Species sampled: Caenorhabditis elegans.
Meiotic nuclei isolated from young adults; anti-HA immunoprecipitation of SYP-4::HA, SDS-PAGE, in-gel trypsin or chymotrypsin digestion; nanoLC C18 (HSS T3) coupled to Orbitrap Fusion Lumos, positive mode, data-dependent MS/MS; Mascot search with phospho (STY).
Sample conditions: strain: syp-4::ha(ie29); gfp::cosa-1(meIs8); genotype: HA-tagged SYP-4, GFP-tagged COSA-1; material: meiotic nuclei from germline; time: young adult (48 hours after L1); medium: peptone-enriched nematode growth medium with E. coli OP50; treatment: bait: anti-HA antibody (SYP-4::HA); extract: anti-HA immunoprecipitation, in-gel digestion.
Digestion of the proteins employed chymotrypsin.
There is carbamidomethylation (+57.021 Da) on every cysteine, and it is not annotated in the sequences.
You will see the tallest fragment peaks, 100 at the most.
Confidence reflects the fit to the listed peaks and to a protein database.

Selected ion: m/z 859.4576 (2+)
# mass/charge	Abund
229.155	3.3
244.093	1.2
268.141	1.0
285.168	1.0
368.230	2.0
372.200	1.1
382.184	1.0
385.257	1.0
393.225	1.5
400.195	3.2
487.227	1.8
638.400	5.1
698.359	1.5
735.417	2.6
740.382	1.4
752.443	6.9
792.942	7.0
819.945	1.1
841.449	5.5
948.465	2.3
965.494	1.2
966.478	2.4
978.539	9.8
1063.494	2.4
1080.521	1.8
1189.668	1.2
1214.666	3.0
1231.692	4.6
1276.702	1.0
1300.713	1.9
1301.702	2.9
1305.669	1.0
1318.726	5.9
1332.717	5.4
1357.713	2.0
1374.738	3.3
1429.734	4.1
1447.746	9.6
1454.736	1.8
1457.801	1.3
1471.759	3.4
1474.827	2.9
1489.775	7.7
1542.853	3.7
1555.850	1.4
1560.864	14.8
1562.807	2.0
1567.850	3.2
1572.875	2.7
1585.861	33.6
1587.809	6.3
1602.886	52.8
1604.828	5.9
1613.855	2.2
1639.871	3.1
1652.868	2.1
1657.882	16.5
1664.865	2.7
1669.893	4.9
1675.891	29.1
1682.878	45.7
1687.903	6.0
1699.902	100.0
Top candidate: DQRSPRPENPGVRPL, near certain
Mods: none
Molecular formula: C72H120N26O23
Share of listed intensity explained: 37%
Protein: Hydroxyacid-oxoacid transhydrogenase, mitochondrial (hphd-1, Q9U2M4)
Location: 254-268
Organism: Caenorhabditis elegans
Order not fixed by the main ion series: P5-R6, P7-E8, P10-V12, P14-L15
Annotation:
ion	m/z
y2	229.155
y3	385.257
y6	638.400
y7	752.443
y9	978.539
y11	1231.692
y12	1318.726
y13	1474.827
y14	1602.886
b2	244.093
b3	400.195
b4	487.227
b6	740.382
b8	966.478
b9	1080.521
b13	1489.775
y3-NH3	368.230
y7-NH3	735.417
y11-NH3	1214.666
y12-H2O	1300.713
y12-NH3	1301.702
y13-NH3	1457.801
y14-NH3	1585.861
y14-H2O^2	792.942
b3-H2O	382.184
b8-H2O	948.465
b9-NH3	1063.494
b13-H2O	1471.759
a3	372.200